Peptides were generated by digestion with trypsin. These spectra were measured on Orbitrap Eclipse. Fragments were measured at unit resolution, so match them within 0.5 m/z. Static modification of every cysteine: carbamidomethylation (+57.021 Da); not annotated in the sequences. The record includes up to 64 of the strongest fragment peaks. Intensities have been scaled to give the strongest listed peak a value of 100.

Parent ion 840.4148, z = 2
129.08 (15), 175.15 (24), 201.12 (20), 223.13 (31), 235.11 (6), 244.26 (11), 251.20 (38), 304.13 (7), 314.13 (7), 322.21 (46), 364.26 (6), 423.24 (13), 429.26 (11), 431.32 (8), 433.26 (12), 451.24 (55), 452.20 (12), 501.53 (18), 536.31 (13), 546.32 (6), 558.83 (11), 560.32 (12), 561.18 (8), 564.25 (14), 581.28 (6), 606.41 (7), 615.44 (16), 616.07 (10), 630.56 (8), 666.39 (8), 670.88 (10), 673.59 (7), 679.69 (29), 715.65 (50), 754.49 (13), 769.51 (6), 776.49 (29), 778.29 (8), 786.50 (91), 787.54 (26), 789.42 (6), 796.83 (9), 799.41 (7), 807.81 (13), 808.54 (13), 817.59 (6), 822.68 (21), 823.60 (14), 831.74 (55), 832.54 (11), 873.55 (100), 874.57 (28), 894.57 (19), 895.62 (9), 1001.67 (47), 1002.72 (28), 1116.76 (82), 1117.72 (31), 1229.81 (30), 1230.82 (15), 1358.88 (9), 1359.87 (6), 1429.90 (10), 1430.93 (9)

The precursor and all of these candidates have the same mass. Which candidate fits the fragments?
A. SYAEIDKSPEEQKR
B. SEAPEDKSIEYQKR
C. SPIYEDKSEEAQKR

Candidate A: SYAEIDKSPEEQKR. Compare the matched b and y ions: 23 for A, 3 for B and 3 for C.

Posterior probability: 99%
Fragment ions: [(175.15, "y_1"), (223.13, "a_2"), (251.20, "b_2"), (304.13, "b_3-H2O"), (322.21, "b_3"), (423.24, "a_4"), (431.32, "y_3"), (433.26, "b_4-H2O"), (451.24, "b_4"), (452.20, "b_4 iso1"), (501.53, "y_8++"), (536.31, "a_5"), (546.32, "b_5-H2O"), (558.83, "y_9++"), (560.32, "y_4"), (564.25, "b_5"), (606.41, "y_10-H2O++"), (615.44, "y_10++"), (715.65, "y_12++"), (769.51, "y_6-NH3"), (786.50, "y_6"), (787.54, "y_6 iso1"), (789.42, "b_7-H2O"), (831.74, "precursor-H2O++"), (873.55, "y_7"), (874.57, "y_7 iso1"), (894.57, "b_8"), (895.62, "b_8 iso1"), (1001.67, "y_8"), (1002.72, "y_8 iso1"), (1116.76, "y_9"), (1117.72, "y_9 iso1"), (1229.81, "y_10"), (1230.82, "y_10 iso1"), (1358.88, "y_11"), (1359.87, "y_11 iso1"), (1429.90, "y_12"), (1430.93, "y_12 iso1")]